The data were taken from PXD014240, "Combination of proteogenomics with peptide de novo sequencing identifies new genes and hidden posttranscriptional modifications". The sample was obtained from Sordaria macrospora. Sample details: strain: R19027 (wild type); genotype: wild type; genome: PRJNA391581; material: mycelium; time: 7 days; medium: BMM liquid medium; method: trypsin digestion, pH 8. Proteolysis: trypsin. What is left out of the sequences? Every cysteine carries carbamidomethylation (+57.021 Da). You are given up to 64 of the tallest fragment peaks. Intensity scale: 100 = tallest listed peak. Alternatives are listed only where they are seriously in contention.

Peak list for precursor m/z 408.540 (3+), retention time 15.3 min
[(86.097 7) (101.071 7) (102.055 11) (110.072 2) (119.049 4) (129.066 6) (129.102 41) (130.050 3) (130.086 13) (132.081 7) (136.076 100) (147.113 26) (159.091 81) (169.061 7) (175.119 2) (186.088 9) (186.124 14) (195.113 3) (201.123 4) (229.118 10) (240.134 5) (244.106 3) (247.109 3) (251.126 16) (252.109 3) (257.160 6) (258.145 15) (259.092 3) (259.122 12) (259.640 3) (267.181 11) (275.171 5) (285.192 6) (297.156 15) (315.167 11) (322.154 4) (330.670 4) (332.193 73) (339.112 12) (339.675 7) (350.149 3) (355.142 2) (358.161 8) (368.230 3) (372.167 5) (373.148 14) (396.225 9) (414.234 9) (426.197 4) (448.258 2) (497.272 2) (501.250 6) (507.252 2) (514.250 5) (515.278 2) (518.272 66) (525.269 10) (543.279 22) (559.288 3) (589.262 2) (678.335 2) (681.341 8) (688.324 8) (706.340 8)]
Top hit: GKVEEYWGQK, 99%
Mods: none; Chemical formula: C56H82N14O17; Theoretical neutral mass: 1222.5982 Da; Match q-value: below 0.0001; Protein: Sulfite reductase [NADPH] subunit beta (SMACR_07163, A0A8S8ZTY8); Location: 1280-1289; Measured neutral mass: 1222.598 Da; Order not shown by the fragments: G1-K2
Labelled peaks: 147.11 y1, 275.17 y2, 332.19 y3, 518.27 y4, 259.64 y4++, 681.34 y5, 186.12 b2, 285.19 b3, 414.23 b4, 543.28 b5, 706.34 b6, 129.10 y1-H2O, 130.09 y1-NH3, 257.16 y2-H2O, 258.15 y2-NH3, 315.17 y3-NH3, 501.25 y4-NH3, 251.13 y4-NH3++, 267.18 b3-H2O, 396.23 b4-H2O, 525.27 b5-H2O, 688.32 b6-H2O, 515.28 a5, 186.09 internal GQ, 201.12 internal VE-CO, 229.12 internal VE, 244.11 internal WG, 259.09 internal EE, 322.15 internal YW-CO, 350.15 internal YW, 358.16 internal VEE, 372.17 internal WGQ, 101.07 Q immonium, 102.06 E immonium, 136.08 Y immonium, 159.09 W immonium